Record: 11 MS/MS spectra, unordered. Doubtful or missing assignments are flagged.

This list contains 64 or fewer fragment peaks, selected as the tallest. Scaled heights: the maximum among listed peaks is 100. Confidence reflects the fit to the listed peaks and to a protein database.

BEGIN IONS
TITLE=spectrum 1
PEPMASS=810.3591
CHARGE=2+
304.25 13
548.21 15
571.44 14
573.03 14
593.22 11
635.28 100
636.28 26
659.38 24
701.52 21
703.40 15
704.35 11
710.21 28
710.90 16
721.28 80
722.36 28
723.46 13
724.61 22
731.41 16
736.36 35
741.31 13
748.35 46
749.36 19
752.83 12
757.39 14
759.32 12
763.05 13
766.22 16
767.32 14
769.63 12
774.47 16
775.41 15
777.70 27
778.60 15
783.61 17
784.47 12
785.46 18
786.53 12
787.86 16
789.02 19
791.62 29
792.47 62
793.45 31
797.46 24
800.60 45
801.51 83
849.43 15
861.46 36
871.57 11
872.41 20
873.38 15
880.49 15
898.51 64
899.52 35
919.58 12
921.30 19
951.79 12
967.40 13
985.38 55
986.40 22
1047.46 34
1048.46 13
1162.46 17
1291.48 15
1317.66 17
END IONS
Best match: AEQEN[Deamidated]GELLSEDER
How sure: 0.98
Competing matches: none close
Modifications: deamidation on N5
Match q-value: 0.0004
Neutral mass: 1618.704 Da
Stretches of unproven order: A1-Q3, G6-E7, E11-D12, E13-R14
Marked peaks: y5 (635.28) | prec-H2O²⁺ (801.51) | b9 (985.38) | y6 (748.35) | y7 (861.46) | y9 (1047.46) | y5 M+1 (636.28) | b9 M+1 (986.40) | b8 (872.41) | y6 M+1 (749.36) | y10 (1162.46) | y11 (1291.48) | y4 (548.21) | b9-H2O (967.40) | y9 M+1 (1048.46) | b7-H2O (741.31) | y2 (304.25) | b7 (759.32)

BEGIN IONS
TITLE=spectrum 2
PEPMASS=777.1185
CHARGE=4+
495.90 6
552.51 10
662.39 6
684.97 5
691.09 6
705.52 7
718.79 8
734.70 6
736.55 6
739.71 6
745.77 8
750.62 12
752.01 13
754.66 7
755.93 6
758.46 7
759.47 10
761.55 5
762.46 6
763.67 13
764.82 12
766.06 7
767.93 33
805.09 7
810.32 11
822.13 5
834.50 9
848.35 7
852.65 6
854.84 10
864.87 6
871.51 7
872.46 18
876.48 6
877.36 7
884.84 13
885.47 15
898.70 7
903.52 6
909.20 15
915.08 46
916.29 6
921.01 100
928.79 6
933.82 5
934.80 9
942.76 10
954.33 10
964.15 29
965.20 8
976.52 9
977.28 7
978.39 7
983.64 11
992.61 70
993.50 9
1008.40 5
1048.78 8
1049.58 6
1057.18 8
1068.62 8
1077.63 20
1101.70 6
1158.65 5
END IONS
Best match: SGTVPTPLVVGLGSAC[Carbamidomethyl]EVAMQEMEYDHAR with an M+1 precursor
How sure: 0.90
Competing matches: none close
Modifications: carbamidomethylation on C16
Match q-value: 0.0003
Protein: cysteine desulfurase (CGI_10010415, K1QKG9)
Neutral mass: 3104.445 Da (M+1 peak)
Stretches of unproven order: S1-T6, P7-V9, G11-L12, G13-A15, C16-R29
Marked peaks: y17²⁺ (992.61) | b20²⁺ or y16²⁺ (964.15) | y19²⁺ (1077.63) | y14²⁺ (884.84) | y20³⁺ (752.01) | y17-H2O²⁺ (983.64) | y23³⁺ (854.84) | b9-H2O (834.50) | b9 (852.65)

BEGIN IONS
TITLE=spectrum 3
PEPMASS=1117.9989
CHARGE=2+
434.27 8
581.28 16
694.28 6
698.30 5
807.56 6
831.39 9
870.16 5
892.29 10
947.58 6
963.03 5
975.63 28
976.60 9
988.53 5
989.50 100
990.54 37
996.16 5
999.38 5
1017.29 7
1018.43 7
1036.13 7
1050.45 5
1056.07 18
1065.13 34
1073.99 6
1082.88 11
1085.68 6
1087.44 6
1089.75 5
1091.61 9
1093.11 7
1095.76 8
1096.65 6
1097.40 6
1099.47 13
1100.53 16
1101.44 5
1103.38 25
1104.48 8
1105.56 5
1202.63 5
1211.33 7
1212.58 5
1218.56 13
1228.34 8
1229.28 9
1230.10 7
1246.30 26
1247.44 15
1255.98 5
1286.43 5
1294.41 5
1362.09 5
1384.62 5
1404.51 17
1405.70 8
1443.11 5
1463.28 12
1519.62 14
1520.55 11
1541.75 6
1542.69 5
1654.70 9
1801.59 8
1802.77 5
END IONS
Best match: YFEFEN[Deamidated]GEDNPPTLFTWK
How sure: 0.98
Competing matches: none close
Modifications: deamidation on N6
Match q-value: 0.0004
Neutral mass: 2233.983 Da
Stretches of unproven order: Y1-F2, E3-E5, G7-E8, P12-T13, T16-K18
Marked peaks: y8 (989.50) | y8 M+1 (990.54) | b10 (1246.30) | y9 (1103.38) | y12 (1404.51) | y4 (581.28) | b10 M+1 (1247.44) | y13 (1519.62) | y10 (1218.56) | y13 M+1 (1520.55) | y7 (892.29) | b10-NH3 (1229.28) | b14 (1654.70) | b6 (831.39) | b15 (1801.59) | b10-H2O (1228.34) | y9 M+1 (1104.48) | y12 M+1 (1405.70) | y3 (434.27) | b8 (1017.29) | b10-NH3 M+1 (1230.10) | y9-H2O (1085.68) | b13 (1541.75) | y5 (694.28) | b8-H2O (999.38) | y16²⁺ (963.03) | b5-H2O (698.30) | b7-H2O (870.16) | b13 M+1 (1542.69) | b15 M+1 (1802.77)

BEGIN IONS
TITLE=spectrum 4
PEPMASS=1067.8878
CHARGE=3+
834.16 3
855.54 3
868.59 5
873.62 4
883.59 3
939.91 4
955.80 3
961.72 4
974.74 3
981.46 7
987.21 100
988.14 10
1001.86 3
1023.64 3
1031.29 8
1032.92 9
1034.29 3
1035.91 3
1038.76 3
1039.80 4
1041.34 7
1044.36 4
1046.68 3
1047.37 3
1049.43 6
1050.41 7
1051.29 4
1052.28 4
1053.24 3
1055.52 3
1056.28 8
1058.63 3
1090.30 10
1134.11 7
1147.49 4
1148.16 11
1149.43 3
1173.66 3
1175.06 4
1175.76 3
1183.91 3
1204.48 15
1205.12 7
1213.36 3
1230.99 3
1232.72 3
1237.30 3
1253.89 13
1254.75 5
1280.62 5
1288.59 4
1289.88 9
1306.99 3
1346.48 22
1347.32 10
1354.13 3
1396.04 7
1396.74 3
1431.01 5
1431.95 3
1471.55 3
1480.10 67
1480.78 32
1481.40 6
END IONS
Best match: NQPAVNAVIDGN[Deamidated]EIVYRDYVDISVAVAAPK
How sure: 0.40
Competing matches: NQPAVN[Deamidated]AVIDGNEIVYRDYVDISVAVAAPK - 0.25; NQ[Deamidated]PAVNAVIDGNEIVYRDYVDISVAVAAPK - 0.05; N[Deamidated]QPAVNAVIDGNEIVYRDYVDISVAVAAPK - 0.05
The peaks do not settle the modification site.
Neutral mass: 3200.642 Da
Marked peaks for the leading candidate: y28³⁺ (987.21) | b28²⁺ or y28²⁺ (1480.10) | y25²⁺ (1346.48) | y22²⁺ (1204.48) | y23²⁺ (1253.89) | y21²⁺ (1148.16) | y20²⁺ (1090.30) | y24²⁺ (1289.88) | y9 (855.54) | y12 (1232.72)

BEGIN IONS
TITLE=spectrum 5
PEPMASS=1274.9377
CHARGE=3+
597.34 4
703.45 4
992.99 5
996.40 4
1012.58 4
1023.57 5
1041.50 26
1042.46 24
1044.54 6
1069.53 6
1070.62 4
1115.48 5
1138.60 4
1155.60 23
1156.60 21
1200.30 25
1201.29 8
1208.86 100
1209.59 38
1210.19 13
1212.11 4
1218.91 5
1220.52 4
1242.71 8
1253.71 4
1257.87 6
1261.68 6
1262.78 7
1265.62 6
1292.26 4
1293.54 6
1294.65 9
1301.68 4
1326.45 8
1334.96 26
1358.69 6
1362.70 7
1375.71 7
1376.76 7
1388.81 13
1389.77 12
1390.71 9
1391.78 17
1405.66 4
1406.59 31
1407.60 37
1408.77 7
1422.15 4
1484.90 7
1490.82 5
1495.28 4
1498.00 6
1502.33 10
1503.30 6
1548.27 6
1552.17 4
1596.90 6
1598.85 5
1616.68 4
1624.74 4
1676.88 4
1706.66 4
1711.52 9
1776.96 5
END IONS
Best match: ETITEFVC[Carbamidomethyl]QNALPNQSTYELTN[Deamidated]LNPNTYYEVR
How sure: 0.45
Competing matches: ETITEFVC[Carbamidomethyl]QNALPN[Deamidated]QSTYELTNLNPNTYYEVR - 0.10; ETITEFVC[Carbamidomethyl]QNALPNQSTYELTNLN[Deamidated]PNTYYEVR - 0.10; ETITEFVC[Carbamidomethyl]QNALPNQ[Deamidated]STYELTNLNPNTYYEVR - 0.05
The peaks do not settle the modification site.
Neutral mass: 3821.791 Da
Marked peaks for the leading candidate: y20²⁺ (1208.86) | b12 (1406.59) | y8 (1041.50) | b23²⁺ (1334.96) | y20-H2O²⁺ (1200.30) | y9 (1155.60) | y9 M+1 (1156.60) | b24²⁺ (1391.78) | b12-H2O (1388.81) | b12-H2O M+1 (1389.77) | y25²⁺ (1502.33) | y12 (1484.90) | b11 (1293.54) | y8-H2O (1023.57) | b6-H2O (703.45) | y9-NH3 (1138.60) | y24²⁺ (1422.15)

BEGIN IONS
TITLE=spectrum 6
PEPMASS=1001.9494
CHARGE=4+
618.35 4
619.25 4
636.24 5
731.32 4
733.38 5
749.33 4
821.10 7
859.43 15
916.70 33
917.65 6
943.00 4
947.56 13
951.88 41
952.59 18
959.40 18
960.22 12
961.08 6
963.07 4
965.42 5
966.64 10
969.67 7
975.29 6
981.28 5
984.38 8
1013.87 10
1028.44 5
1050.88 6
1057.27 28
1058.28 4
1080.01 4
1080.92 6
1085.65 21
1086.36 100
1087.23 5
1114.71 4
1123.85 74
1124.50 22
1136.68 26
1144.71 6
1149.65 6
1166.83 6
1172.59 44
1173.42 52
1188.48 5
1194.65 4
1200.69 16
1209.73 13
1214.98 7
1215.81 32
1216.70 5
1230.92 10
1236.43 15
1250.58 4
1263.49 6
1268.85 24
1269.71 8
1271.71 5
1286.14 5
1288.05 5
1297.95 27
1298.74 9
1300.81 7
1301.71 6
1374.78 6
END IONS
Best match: ISC[Carbamidomethyl]QFLSEYEGDDGDENEVRDKFEIEQFSVYQK with an M+1 precursor
How sure: 0.80
Competing matches: none close
Neutral mass: 4003.768 Da (M+1 peak)
Marked peaks: y28³⁺ (1123.85) | b20²⁺ (1172.59) | y23³⁺ (916.70) | y32³⁺ (1297.95) | y31³⁺ (1268.85) | y9-NH3 (1124.50) | b19-H2O²⁺ (1085.65) | b8-H2O (947.56) | y20²⁺ (1230.92) | y25³⁺ or y16-H2O²⁺ (1013.87) | y18²⁺ (1144.71) | b8 (965.42) | b5 (636.24) | y8 (1028.44) | y21²⁺ (1288.05) | b5-NH3 (619.25) | b6-H2O (731.32) | b6 (749.33) | b5-H2O (618.35)

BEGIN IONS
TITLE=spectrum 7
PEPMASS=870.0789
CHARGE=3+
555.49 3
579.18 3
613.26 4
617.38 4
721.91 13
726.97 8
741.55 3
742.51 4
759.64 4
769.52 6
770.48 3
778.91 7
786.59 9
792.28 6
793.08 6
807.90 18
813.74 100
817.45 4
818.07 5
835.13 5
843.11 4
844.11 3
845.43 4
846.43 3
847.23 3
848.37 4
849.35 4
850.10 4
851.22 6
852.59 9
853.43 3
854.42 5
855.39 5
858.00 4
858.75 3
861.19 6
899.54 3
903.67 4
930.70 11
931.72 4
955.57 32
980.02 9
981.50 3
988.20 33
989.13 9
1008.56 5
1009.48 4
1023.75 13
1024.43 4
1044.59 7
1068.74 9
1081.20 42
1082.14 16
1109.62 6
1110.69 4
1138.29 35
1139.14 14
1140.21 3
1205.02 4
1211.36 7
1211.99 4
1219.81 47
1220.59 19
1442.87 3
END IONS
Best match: AVYNN[Deamidated]ADIYMLDDPLSAVDSHVGK
How sure: 0.70
Competing matches: AVYN[Deamidated]NADIYMLDDPLSAVDSHVGK - 0.20
The peaks do not settle the modification site.
Neutral mass: 2607.215 Da
Marked peaks for the leading candidate: y22³⁺ (813.74) | y22²⁺ (1219.81) | y20²⁺ (1081.20) | y21²⁺ (1138.29) | y18²⁺ (988.20) | y19²⁺ (1023.75) | y17²⁺ (930.70) | y14²⁺ (726.97) | y11 (1109.62) | y11 M+1 (1110.69) | y9 (899.54)

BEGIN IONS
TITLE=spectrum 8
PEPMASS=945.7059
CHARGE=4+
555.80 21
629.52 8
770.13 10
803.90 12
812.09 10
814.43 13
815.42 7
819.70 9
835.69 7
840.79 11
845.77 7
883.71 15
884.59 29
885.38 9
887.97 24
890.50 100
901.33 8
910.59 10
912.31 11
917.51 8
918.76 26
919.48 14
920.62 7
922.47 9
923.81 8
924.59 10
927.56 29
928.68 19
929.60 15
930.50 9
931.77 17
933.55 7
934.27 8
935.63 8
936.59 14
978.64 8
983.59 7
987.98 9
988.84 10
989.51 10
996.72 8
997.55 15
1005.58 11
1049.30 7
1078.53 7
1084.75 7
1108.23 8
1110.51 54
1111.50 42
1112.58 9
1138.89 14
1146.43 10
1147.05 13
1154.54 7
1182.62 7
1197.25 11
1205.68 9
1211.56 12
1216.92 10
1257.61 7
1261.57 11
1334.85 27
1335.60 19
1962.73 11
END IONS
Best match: Q[Deamidated]MPVHYGSQDLHFVTISSPLATQMPQASGAAYAFK
How sure: 0.50
Competing matches: QMPVHYGSQ[Deamidated]DLHFVTISSPLATQMPQASGAAYAFK - 0.15; QMPVHYGSQDLHFVTISSPLATQ[Deamidated]MPQASGAAYAFK - 0.10
The peaks do not settle the modification site.
Neutral mass: 3778.794 Da
Marked peaks for the leading candidate: y11 (1110.51) | y11 M+1 (1111.50) | y11²⁺ (555.80) | y8 or b7 (814.43) | b22-H2O²⁺ (1197.25) | b27³⁺ or y28³⁺ (989.51) | b11²⁺ (629.52) | b8 (901.33) | b11 (1257.61)

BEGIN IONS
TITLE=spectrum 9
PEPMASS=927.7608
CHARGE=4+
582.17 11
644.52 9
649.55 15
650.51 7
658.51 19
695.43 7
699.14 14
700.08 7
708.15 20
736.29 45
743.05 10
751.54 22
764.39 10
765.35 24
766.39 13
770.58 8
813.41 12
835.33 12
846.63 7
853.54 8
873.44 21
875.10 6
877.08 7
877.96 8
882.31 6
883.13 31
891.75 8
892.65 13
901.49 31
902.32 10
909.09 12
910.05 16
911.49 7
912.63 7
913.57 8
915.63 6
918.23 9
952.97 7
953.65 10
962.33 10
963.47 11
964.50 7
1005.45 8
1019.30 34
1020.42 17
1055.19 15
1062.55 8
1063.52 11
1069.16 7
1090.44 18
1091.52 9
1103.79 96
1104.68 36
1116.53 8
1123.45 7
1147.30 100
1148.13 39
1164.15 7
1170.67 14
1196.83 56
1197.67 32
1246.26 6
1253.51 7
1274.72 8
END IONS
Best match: KAPPPATEVNGPGVVSPQDINVGINSPVRPLPPPPAK with an M+1 precursor
How sure: 0.60
Competing matches: KAPPPATEVN[Deamidated]GPGVVSPQDINVGINSPVRPLPPPPAK - 0.15
Neutral mass: 3707.014 Da (M+1 peak)
Marked peaks for the leading candidate: y22²⁺ (1147.30) | y21²⁺ (1103.79) | y23²⁺ (1196.83) | y21³⁺ (736.29) | y27³⁺ (901.49) | y22³⁺ (765.35) | b16²⁺ (751.54) | b9-H2O (873.44) | b15²⁺ (708.15) | b14²⁺ (658.51) | y20²⁺ (1055.19) | a8 (764.39) | y15²⁺ (770.58) | b11 (1062.55) | b10 (1005.45) | y25²⁺ (1274.72) | y24²⁺ (1246.26)

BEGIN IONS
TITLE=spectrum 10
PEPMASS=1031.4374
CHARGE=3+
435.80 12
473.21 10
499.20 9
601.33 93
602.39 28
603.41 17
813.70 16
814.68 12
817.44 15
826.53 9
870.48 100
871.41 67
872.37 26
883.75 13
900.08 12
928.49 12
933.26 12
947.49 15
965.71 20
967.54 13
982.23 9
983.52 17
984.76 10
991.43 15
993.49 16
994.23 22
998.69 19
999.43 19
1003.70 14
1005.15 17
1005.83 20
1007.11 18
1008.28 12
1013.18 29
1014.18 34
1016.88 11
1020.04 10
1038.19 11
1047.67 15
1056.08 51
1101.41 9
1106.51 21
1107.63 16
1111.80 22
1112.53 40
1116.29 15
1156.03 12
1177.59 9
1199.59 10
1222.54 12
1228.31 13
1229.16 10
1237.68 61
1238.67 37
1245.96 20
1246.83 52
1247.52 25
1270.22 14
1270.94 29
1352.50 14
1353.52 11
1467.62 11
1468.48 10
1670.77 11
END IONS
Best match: FSGEMPNEDVMDDPNSQEAQ[Deamidated]PTAPPMEK
How sure: 0.70
Competing matches: FSGEMPNEDVMDDPN[Deamidated]SQEAQPTAPPMEK - 0.05
The peaks do not settle the modification site.
Neutral mass: 3091.290 Da
Marked peaks for the leading candidate: y8 (870.48) | y5 (601.33) | y8 M+1 (871.41) | b11 or b23-H2O²⁺ (1237.68) | b23²⁺ (1246.83) | y23²⁺ (1270.94) | y5 M+1 (602.39) | y18²⁺ (994.23) | b10 (1106.51) | y9 (999.43) | b10 M+1 (1107.63) | y15²⁺ (813.70) | b17²⁺ (947.49) | b19²⁺ (1047.67) | b12 (1352.50) | b16²⁺ (883.75) | y17²⁺ (928.49) | y22²⁺ (1222.54) | y8²⁺ (435.80) | b12 M+1 (1353.52) | b13 (1467.62) | y11 (1199.59) | b13 M+1 (1468.48) | y20²⁺ (1101.41)

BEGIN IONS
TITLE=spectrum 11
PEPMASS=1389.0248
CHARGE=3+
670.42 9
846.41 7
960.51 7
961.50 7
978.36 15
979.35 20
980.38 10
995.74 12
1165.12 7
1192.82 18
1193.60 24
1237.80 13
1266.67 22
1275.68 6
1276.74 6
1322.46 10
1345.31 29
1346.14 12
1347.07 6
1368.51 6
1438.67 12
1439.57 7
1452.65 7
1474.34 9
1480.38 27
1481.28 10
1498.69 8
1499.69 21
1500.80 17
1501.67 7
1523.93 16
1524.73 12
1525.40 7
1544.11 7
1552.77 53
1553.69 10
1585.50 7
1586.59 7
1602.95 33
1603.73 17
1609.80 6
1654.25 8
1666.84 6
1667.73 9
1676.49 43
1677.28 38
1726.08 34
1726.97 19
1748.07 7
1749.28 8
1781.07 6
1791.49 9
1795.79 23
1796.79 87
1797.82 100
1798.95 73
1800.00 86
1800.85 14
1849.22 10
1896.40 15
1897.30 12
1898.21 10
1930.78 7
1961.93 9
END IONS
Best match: SIGPLVFVFTGSGN[Deamidated]VSQGAQEVFQEFPHEYIEPESLPK
How sure: 0.50
Competing matches: SIGPLVFVFTGSGNVSQ[Deamidated]GAQEVFQEFPHEYIEPESLPK - 0.20; SIGPLVFVFTGSGNVSQGAQEVFQEFPHEYIEPESLPK with an M+1 precursor - 0.10; SIGPLVFVFTGSGNVSQGAQ[Deamidated]EVFQEFPHEYIEPESLPK - 0.05
Neutral mass: 4164.053 Da
Marked peaks for the leading candidate: b33²⁺ (1796.79) | y28²⁺ (1552.77) | y30²⁺ (1676.49) | y31²⁺ (1726.08) | y29²⁺ (1602.95) | y23²⁺ (1345.31) | b35-NH3²⁺ or b35-H2O²⁺ (1896.40) | y21²⁺ (1237.80) | y16²⁺ (995.74) | y12 (1438.67) | y36³⁺ (1322.46) | y33²⁺ (1849.22) | y30-H2O²⁺ (1667.73) | b36²⁺ (1961.93) | y6 (670.42) | y25²⁺ (1452.65) | b9 (960.51) | b17²⁺ (846.41) | y12 M+1 (1439.57)

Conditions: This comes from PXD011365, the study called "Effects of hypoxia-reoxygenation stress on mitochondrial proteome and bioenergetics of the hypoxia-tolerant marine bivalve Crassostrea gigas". organism=Magallana gigas. The digestion used trypsin. Fragment masses are of low resolution, good to about 0.5 m/z.